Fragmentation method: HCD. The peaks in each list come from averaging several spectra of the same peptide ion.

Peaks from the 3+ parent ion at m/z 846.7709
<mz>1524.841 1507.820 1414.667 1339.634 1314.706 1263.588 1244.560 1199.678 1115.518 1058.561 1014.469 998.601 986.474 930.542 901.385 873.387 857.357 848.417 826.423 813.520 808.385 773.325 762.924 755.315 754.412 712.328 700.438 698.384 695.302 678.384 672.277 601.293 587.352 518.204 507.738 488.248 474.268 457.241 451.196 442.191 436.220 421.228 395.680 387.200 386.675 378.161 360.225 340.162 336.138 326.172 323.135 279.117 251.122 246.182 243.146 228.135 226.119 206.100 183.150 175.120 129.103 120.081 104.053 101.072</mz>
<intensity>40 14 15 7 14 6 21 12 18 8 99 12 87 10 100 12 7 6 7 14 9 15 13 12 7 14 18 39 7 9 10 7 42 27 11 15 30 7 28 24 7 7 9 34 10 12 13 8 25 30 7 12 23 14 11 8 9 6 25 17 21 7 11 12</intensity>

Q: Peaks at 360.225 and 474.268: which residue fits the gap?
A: It works out to 114.043, which fits asparagine (N) (residue mass 114.043).

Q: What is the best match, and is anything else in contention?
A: MDRDPGTQIPLDSNGQLILNNKV 99%

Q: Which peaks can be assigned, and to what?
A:
y2: 246.182
y3: 360.225
y4: 474.268
y5: 587.352
y6: 700.438
y7: 813.520
y9: 998.601
y11: 1199.678
y12: 1314.706
y14: 1524.841
y14^2: 762.924
b4: 518.204
b6: 672.277
b7: 773.325
b8: 901.385
b8^2: 451.196
b9: 1014.469
b9^2: 507.738
b12: 1339.634
y4-NH3: 457.241
y14-NH3: 1507.820
y14-NH3^2: 754.412
b7-H2O: 755.315
b7-H2O^2: 378.161
b8-H2O^2: 442.191
a8: 873.387
a9: 986.474
internal LN: 228.135
internal NK: 243.146
internal PLD: 326.172
imm Q: 101.072
imm M: 104.053

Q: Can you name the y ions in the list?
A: y2, y3, y4, y5, y6, y7, y9, y11, y12 and y14.

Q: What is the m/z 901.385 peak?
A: Identity of m/z 901.385: b8 - the first 8 residues (MDRDPGTQ), charge 1+.